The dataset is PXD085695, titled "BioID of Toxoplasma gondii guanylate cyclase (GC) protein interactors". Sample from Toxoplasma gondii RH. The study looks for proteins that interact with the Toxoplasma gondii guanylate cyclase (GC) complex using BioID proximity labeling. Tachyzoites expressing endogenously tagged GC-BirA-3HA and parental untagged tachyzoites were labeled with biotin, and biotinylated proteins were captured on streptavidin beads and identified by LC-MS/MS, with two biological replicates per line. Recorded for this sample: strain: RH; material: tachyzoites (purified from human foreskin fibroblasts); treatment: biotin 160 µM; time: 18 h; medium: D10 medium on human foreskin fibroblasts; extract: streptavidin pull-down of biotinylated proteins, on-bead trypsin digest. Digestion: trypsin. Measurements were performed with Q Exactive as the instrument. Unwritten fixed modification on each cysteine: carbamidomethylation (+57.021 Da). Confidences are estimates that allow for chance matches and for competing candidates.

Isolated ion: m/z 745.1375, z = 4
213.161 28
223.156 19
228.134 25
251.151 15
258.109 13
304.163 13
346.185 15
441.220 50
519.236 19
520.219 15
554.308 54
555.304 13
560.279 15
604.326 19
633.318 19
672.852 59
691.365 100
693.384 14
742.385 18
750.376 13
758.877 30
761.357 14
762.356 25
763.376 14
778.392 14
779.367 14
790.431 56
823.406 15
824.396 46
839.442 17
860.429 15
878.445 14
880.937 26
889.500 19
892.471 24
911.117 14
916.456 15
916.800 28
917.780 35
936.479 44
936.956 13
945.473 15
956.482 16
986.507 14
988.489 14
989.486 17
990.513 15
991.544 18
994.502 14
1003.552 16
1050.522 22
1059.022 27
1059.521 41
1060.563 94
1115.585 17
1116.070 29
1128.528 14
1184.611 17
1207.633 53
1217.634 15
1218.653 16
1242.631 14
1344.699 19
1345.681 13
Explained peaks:
mz,ion
304.163,y2 +ER
441.220,y3 +H
554.308,y4 +L
691.365,y5 +H
346.185,y5(2+)
790.431,y6 +V
889.500,y7 +V
1003.552,y8 +N
1060.563,y9 +G
1207.633,y10 +F
604.326,y10(2+)
1344.699,y11 +H
672.852,y11(2+)
758.877,y13(2+) +GD
824.396,y14(2+) +M
880.937,y15(2+) +I
994.502,y17(2+) +VQ
1059.022,y18(2+) +E
213.161,b2 +LV
986.507,y8-NH3
1050.522,y18-NH3(2+)
223.156,int. HI-CO
228.134,int. VQ
251.151,int. HI
1059.521,y18(2+)+i
What it could be:
#1 LVQNGVHIEVQIMGDHFGNVVHLHER [0.99]
Modified residues: none
Monoisotopic mass: 2976.5141 Da
Intensity explained: 56%
Bonds covered: 16 of 25
Taxon: Toxoplasma gondii
Stretches of unproven order: L1-V2, Q3-I8, V10-Q11, G14-D15, E25-R26